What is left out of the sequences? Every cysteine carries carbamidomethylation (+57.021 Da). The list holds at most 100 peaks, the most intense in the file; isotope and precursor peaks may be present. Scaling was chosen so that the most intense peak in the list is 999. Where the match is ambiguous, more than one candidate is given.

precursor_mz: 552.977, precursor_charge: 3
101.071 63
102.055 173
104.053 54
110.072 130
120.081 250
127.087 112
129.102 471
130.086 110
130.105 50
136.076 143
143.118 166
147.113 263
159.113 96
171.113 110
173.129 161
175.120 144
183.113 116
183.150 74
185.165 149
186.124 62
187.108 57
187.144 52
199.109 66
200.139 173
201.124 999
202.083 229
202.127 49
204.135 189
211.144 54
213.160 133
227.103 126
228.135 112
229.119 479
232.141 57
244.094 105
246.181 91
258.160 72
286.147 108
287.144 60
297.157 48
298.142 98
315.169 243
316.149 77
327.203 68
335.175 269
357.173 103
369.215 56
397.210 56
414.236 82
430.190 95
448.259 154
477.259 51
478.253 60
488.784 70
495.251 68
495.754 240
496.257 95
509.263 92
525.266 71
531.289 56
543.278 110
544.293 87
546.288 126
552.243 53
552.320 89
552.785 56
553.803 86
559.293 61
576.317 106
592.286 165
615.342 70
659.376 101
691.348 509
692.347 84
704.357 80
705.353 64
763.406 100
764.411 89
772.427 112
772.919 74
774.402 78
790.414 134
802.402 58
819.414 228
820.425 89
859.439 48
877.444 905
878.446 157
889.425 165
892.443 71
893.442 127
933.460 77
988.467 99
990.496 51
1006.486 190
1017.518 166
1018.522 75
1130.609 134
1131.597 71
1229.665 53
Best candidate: ISNIVIKDDIGNEVK
Reliability: almost certain, 99%
Competing matches: nothing close
Modified residues: none; Formula: C72H125N19O25; Cleavages seen: 12 of 14; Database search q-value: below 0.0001; From protein: GPI transamidase component PIG-S (DPMN_167183, A0A9D4F096); Protein positions: 440-454
Peak annotations: 102.055 E immonium, 129.102 y1-18, 130.086 y1-17, 130.105 y1-18 isotope, 147.113 y1, 173.129 a2, 183.113 b2-18, 201.124 b2, 202.127 b2 isotope, 246.181 y2, 297.157 b3-18, 298.142 b3-17, 315.169 b3, 327.203 int. NIV, 414.236 int. SNIV, 448.259 y12^3+, 509.263 y9^2+, 546.288 y5, 576.317 b11-17^2+, 615.342 y11^2+, 659.376 y6, 763.406 y14-18^2+, 772.427 y14^2+, 774.402 y7, 889.425 y8, 1017.518 y9, 1018.522 y9 isotope, 1130.609 y10, 1229.665 y11

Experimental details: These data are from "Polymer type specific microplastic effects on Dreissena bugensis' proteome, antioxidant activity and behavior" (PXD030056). Material from Dreissena rostriformis bugensis was analysed. Quagga mussels (Dreissena bugensis) were exposed for nine days to microplastic particles of polyamide, polyethylene terephthalate, polystyrene or polylactic acid, or to ground mussel shell as a natural particle control. Behaviour, antioxidant enzyme activity and the digestive gland proteome were compared between exposure groups. Sample details: material: digestive gland. enzyme=trypsin. Data acquired on Q Exactive HF-X.